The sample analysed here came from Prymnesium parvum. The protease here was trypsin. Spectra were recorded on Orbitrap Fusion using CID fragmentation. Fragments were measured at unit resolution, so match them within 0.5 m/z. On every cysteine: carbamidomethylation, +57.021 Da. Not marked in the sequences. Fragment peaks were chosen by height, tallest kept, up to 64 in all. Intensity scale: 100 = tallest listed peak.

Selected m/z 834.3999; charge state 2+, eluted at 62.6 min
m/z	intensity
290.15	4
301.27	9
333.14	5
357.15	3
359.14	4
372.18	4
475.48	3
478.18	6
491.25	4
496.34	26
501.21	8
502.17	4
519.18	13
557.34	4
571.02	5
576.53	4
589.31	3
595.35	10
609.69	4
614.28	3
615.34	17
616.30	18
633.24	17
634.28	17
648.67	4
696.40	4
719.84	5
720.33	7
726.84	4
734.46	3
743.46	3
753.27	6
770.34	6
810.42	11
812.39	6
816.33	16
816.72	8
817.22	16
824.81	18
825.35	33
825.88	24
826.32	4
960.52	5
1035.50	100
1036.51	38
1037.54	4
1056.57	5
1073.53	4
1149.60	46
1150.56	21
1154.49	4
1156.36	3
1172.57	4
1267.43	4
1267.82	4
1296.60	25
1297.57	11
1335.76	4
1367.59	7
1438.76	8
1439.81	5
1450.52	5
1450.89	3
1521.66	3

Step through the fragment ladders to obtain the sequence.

The precursor, m/z 834.3999 with charge state 2+, has neutral mass 1666.785 Da.

y series read C-terminus first; origin at water plus a proton (19.018):
y ion 333.14: +314.12 = possibly K/Q + W
y ion 496.34: +163.20 = Y
y ion 595.35: +99.01 = V
y ion 696.40: +101.05 = T
y ion 810.42: +114.02 = N
y ion 1035.50: +225.08 = possibly K/Q + P
y ion 1149.60: +114.10 = N
y ion 1296.60: +147.00 = F
y ion 1367.59: +70.99 = A
y ion 1438.76: +71.17 = A
From the end of the y ladder to the whole peptide (MH+): 229.03 = possibly D + N, or K/Q + T

b-ion ladder, read starting at the N-terminus, from a single proton (1.007):
b ion 301.27: +300.26 = possibly H + Y, or N + W
b ion 372.18: +70.91 = A
b ion 519.18: +147.00 = F
b ion 633.24: +114.06 = N
b ion 1073.53: +440.29 = an unresolved gap
b ion 1172.57: +99.04 = V
b ion 1335.76: +163.19 = Y
b ion 1521.66: +185.90 = possibly W, or A + D, or E + G, or S + V
Step from the last b ion to MH+ less water: 128.12 = K/Q

From these steps alone: [229.03 Da]AAFN[225.08 Da]NTVY[185.90 Da](K/Q).

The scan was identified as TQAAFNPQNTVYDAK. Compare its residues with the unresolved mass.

TQ accounts for the 229.03 gap (calc. 229.106).
PQ accounts for the 225.08 gap (calc. 225.111).
DA accounts for the 185.90 gap (calc. 186.064).
Calculated mass 1666.795 Da; observed 1666.785 Da.

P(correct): 99%
Ions assigned: 333.14 [y3] | 496.34 [y4] | 595.35 [y5] | 696.40 [y6] | 810.42 [y7] | 1035.50 [y9] | 1149.60 [y10] | 1296.60 [y11] | 1367.59 [y12] | 1438.76 [y13] | 719.84 [y13²⁺] | 301.27 [b3] | 372.18 [b4] | 519.18 [b5] | 633.24 [b6] | 1073.53 [b10] | 1172.57 [b11] | 1335.76 [b12] | 1521.66 [b14] | 478.18 [y4-H2O] | 501.21 [b5-H2O] | 615.34 [b6-H2O] | 616.30 [b6-NH3] | 1056.57 [b10-NH3] | 1154.49 [b11-H2O] | 491.25 [a5] | 825.35 [precursor-H2O²⁺] | 1036.51 [y9+i] | 1150.56 [y10+i] | 1297.57 [y11+i] | 1439.81 [y13+i]